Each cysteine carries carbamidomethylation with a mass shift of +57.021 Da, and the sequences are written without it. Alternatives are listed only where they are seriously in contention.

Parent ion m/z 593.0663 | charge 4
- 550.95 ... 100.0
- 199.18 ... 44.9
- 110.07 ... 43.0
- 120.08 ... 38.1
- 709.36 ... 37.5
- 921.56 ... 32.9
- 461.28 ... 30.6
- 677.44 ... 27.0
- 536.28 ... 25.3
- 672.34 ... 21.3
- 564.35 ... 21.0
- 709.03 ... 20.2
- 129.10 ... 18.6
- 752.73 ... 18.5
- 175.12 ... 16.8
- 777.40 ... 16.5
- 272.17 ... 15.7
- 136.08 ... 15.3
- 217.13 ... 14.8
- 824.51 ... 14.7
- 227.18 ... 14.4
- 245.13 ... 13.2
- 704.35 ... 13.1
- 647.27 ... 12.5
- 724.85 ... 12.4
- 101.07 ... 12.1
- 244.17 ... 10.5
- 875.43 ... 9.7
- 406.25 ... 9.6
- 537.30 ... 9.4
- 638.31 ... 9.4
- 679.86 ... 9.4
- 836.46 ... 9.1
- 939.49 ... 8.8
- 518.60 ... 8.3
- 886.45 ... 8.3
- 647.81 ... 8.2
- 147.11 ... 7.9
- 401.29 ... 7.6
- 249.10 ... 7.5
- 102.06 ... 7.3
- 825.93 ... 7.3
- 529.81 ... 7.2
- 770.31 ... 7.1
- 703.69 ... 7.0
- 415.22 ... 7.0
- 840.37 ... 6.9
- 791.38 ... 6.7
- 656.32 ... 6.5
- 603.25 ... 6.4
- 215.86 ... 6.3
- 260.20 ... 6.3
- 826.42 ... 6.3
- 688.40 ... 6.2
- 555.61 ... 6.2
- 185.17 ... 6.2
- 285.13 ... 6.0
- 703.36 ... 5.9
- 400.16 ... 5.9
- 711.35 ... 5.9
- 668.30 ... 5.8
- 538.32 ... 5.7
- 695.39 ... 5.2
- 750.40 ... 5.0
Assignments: [(101.07, "immonium Q"), (102.06, "immonium E"), (110.07, "immonium H"), (120.08, "immonium F"), (136.08, "immonium Y"), (175.12, "y1"), (199.18, "a2"), (217.13, "internal-PF-CO"), (227.18, "b2"), (245.13, "internal-PF"), (401.29, "y3"), (461.28, "y7++"), (529.81, "y8++"), (564.35, "y4"), (647.81, "b11-NH3++"), (656.32, "b11++"), (672.34, "y16+++"), (677.44, "y5"), (679.86, "y11++"), (724.85, "b12++"), (752.73, "y18+++"), (824.51, "y6"), (875.43, "y14++"), (921.56, "y7"), (939.49, "y15++")]
Interpretation: ILQHKDEFNADHPFIYIIR (confidence 99%)
Molecular formula: C111H165N29O29 | Calculated monoisotopic mass: 2368.2328 Da | Error: +1.4 ppm | Share of listed intensity explained: 49% | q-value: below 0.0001

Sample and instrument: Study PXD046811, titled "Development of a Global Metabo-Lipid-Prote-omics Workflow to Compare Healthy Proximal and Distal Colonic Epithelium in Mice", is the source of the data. The sample comes from Mus musculus. Sample details: genotype: wild type; health: healthy. Enzymatic digestion was performed using trypsin. The mass spectrometer used was Q Exactive HF-X, with HCD as the fragmentation method.